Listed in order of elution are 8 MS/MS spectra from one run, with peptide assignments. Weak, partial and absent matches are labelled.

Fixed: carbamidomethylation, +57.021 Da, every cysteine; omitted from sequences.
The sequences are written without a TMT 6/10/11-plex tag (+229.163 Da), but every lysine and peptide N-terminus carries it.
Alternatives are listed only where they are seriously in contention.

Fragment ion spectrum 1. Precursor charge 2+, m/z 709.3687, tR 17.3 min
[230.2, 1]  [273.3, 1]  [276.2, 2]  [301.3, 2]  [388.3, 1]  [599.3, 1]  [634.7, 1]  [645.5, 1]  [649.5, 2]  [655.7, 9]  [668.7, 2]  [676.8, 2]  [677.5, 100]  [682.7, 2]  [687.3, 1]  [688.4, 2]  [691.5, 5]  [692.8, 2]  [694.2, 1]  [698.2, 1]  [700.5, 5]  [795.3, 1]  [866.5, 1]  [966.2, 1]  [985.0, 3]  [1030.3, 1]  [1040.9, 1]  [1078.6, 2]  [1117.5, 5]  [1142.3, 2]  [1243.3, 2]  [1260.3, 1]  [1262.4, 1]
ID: ASPNPVAM(ox)ETR 90%
Modified residues: oxidation on M8
Theoretical neutral mass: 1416.7234 Da
Bond coverage: 1 of 10
Organism: Homo sapiens
Fragment matches:
301.3: b1
700.5: precursor-H2O(2+)
1117.5: y10

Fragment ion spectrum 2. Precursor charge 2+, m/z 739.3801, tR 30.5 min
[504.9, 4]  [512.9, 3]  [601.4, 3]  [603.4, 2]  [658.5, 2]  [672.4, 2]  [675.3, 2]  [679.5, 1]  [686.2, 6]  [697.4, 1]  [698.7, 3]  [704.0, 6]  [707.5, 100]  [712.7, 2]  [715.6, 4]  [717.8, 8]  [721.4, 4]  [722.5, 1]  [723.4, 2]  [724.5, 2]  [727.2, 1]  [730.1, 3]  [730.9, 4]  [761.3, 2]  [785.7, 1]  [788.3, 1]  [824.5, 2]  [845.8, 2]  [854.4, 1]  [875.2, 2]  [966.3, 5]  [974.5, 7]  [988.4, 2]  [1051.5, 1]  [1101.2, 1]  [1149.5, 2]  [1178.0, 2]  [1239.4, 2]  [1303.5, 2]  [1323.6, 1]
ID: M(ox)LLSAPSENDR 90%
Modified residues: oxidation on M1
Theoretical neutral mass: 1476.7445 Da
Bond coverage: 1 of 10
Organism: Homo sapiens
Fragment matches:
875.2: y8

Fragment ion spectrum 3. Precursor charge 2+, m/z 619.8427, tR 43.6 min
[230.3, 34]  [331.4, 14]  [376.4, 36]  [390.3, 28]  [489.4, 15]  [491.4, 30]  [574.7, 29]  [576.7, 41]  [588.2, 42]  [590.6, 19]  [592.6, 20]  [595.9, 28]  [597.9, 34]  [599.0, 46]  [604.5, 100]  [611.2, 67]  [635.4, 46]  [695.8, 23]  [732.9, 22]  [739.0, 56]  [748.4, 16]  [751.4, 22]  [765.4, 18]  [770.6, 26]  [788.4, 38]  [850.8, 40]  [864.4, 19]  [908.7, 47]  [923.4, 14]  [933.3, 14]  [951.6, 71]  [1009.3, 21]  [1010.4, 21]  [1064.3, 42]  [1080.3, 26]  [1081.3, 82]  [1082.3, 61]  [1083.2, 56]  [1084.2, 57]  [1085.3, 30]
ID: TCLPSYLR 99%
Modified residues: only the fixed ones
Theoretical neutral mass: 1237.6692 Da
Bond coverage: 5 of 7
Organism: Homo sapiens
Fragment matches:
331.4: b1
491.4: b2
604.5: b3
611.2: precursor-H2O(2+)
635.4: y5
748.4: y6
770.6: b5-H2O
788.4: b5
908.7: y7
951.6: b6

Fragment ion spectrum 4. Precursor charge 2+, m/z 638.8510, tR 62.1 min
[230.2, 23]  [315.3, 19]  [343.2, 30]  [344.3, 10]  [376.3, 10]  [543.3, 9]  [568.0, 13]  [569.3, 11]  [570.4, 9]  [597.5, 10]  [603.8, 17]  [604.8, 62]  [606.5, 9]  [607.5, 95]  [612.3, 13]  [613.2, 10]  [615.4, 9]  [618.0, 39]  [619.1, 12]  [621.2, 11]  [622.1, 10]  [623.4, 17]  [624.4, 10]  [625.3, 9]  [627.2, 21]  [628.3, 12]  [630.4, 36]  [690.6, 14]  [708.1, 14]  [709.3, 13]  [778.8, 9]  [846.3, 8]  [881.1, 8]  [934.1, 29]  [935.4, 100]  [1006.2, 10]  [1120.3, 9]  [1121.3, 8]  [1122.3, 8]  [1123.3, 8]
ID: LPEYICPR 80%
Fragment matches:
315.3: a1
343.2: b1
569.3: b3
708.1: y5
934.1: y7

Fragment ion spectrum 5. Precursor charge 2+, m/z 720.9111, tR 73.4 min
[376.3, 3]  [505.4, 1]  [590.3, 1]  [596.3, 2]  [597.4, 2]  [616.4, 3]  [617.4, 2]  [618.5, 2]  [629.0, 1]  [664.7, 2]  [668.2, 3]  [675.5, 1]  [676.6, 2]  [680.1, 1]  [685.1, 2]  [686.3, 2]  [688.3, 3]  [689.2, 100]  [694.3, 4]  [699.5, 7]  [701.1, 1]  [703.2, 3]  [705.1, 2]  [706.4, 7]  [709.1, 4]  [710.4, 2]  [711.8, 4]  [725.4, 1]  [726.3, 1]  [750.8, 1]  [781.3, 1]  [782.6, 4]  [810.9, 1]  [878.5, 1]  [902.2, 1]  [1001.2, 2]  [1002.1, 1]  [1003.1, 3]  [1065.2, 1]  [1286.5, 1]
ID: GEM(ox)FILEK 90%
Modified residues: oxidation on M3
Theoretical neutral mass: 1439.8100 Da
Bond coverage: 1 of 7
Organism: Homo sapiens
Fragment matches:
376.3: y1
711.8: precursor-H2O(2+)

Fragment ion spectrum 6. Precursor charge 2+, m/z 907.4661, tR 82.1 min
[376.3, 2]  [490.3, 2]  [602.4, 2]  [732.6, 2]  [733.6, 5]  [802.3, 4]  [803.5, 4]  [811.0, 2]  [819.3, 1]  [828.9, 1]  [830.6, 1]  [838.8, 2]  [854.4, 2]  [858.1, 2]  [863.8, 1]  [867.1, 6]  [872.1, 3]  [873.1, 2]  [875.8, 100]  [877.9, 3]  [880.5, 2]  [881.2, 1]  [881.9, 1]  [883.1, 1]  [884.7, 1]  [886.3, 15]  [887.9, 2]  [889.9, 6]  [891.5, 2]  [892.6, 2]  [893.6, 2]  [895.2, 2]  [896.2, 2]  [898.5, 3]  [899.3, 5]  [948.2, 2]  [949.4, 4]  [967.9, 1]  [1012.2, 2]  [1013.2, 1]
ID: EQLSDMMM(ox)INK 50% or EQLSDM(ox)MMINK 20% or EQLSDMM(ox)MINK 20%
Organism: Homo sapiens
Fragment matches (first sequence):
802.3: b5
898.5: precursor-H2O(2+)
1012.2: y6
1013.2: y6 iso1

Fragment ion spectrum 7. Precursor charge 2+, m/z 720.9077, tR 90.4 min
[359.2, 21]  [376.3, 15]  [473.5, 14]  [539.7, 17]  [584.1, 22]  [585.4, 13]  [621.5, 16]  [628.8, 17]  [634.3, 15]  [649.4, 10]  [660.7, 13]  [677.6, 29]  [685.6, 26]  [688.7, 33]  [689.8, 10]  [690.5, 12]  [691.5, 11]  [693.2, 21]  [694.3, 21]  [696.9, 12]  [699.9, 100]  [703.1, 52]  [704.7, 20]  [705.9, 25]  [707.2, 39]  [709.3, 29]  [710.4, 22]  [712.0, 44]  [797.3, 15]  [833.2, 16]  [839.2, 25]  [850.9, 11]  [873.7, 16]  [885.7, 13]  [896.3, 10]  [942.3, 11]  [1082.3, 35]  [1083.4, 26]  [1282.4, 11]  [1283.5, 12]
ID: QYLYVADLAR 90%
Modified residues: only the fixed ones
Theoretical neutral mass: 1439.7976 Da
Bond coverage: 4 of 9
Organism: Homo sapiens
Fragment matches:
359.2: y3
634.3: b3
712.0: precursor-H2O(2+)
797.3: b4
896.3: b5
1082.3: b7

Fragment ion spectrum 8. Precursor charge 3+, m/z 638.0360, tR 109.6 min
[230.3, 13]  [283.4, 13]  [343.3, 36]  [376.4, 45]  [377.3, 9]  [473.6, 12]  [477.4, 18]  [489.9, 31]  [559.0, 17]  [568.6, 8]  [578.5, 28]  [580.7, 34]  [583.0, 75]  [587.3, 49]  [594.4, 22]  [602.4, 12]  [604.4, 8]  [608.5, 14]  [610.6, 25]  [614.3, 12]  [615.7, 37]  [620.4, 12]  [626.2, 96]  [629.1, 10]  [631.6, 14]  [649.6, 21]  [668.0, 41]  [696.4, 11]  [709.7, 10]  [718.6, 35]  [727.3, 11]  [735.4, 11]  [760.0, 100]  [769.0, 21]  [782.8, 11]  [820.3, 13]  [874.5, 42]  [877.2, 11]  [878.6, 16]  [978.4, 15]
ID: SADPPPAIWVATTK 90%
Modified residues: only the fixed ones
Theoretical neutral mass: 1911.0871 Da
Bond coverage: 7 of 13
Organism: Homo sapiens
Fragment matches:
376.4: y1
377.3: y1 iso1
477.4: y2
489.9: b8(2+)
578.5: y3
583.0: b9(2+)
608.5: y9(2+)
649.6: y4
668.0: b11(2+)
709.7: b12-H2O(2+)
718.6: b12(2+)
760.0: b13-H2O(2+)
769.0: b13(2+)

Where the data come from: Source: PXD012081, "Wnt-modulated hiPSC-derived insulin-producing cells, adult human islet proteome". The sample was taken from Homo sapiens. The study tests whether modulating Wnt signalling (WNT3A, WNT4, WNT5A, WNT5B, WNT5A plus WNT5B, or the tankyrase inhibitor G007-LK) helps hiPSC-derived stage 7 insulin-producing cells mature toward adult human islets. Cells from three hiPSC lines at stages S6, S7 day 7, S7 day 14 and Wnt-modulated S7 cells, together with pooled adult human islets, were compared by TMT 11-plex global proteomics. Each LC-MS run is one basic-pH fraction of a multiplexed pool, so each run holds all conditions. Conditions of this sample: run type: fraction series; material: hiPSC-derived pancreatic endocrine cells and adult pancreatic islets (mixed in TMT pool); extract: basic pH reversed-phase peptide fraction. The digestion used trypsin. Instrument = Orbitrap Fusion; fragmentation = CID. Fragment masses are of low resolution, good to about 0.5 m/z.